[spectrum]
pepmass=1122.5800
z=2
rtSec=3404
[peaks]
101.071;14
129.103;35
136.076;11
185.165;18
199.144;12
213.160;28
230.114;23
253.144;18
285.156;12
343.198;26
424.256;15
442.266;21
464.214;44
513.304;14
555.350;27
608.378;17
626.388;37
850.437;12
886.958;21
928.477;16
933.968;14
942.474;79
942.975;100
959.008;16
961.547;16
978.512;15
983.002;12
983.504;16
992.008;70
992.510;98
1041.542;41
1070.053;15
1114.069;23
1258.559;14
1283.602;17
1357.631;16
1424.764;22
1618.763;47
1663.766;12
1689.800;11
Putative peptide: VLTQLAPHTPHETWSGQVVGS
Confidence: 90%
Formula: C100H154N28O31
Monoisotopic mass: 2243.1335 Da
Explained intensity: 75%
Cleavages seen: 9 of 20
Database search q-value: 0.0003
Protein: Cold shock domain-containing protein C2 (Csdc2, Q91YQ3)
Precursor neutral mass: 2243.145 Da
Ion assignments: {"101.071": "immonium Q", "185.165": "a2", "199.144": "int(VV)", "213.160": "b2", "230.114": "int(TQ)", "285.156": "int(GQV)", "343.198": "y4-H2O", "424.256": "b4-H2O", "442.266": "b4", "555.350": "b5", "608.378": "b6-H2O", "626.388": "b6", "933.968": "b17-NH3(2+)", "942.474": "b17(2+)", "942.975": "b17(2+) iso1", "961.547": "b9", "983.002": "b18-H2O(2+)", "983.504": "b18-NH3(2+)", "992.008": "b18(2+)", "992.510": "b18(2+) iso1", "1041.542": "b19(2+)", "1070.053": "b20(2+)", "1114.069": "parent-NH3(2+)", "1283.602": "y12", "1618.763": "y15", "1689.800": "y16"}

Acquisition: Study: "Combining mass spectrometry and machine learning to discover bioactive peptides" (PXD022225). Origin (species): Mus musculus. Sample details: material: brain; strain: C57BL/KS; genotype: Lepr db/+; health: lean control; time: age 15 weeks. Protease: none. Fragmentation: HCD.